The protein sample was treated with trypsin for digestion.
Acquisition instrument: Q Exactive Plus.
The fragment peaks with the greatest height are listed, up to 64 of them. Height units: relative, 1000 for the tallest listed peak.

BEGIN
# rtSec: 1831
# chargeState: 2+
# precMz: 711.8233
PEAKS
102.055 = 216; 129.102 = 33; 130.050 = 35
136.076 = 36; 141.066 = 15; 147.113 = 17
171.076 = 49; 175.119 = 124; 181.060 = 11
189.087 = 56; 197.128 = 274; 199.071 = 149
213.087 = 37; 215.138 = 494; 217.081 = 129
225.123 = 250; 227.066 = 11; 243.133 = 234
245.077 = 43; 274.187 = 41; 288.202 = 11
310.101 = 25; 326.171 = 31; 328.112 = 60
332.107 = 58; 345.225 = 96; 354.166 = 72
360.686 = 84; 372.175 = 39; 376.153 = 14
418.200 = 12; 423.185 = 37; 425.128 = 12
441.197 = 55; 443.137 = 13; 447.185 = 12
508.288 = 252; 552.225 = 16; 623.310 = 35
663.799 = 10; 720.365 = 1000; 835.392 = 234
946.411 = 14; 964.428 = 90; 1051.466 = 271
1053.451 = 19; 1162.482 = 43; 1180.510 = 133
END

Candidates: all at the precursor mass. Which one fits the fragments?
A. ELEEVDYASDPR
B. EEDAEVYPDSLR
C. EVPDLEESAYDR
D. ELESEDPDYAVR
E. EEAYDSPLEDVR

Choice D, ELESEDPDYAVR. Matches (b and y ions) = 5 for A, 2 for B, 3 for C, 14 for D and 2 for E.

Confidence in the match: 99%
Fragment matches: y1 = 175.119, y2 = 274.187, y3 = 345.225, y4 = 508.288, y5 = 623.310, y6 = 720.365, y6++ = 360.686, y7 = 835.392, y7++ = 418.200, y8 = 964.428, y9 = 1051.466, y10 = 1180.510, b2 = 243.133, b3 = 372.175, b2-H2O = 225.123, b3-H2O = 354.166, b4-H2O = 441.197, a1 = 102.055, a2 = 215.138, internal ES-CO = 189.087, internal ES-H2O = 199.071, internal DP = 213.087, internal ES = 217.081, internal ED-H2O = 227.066, internal ED = 245.077, internal DPD = 328.112, internal SED = 332.107, internal PDYA = 447.185, imm(Y) = 136.076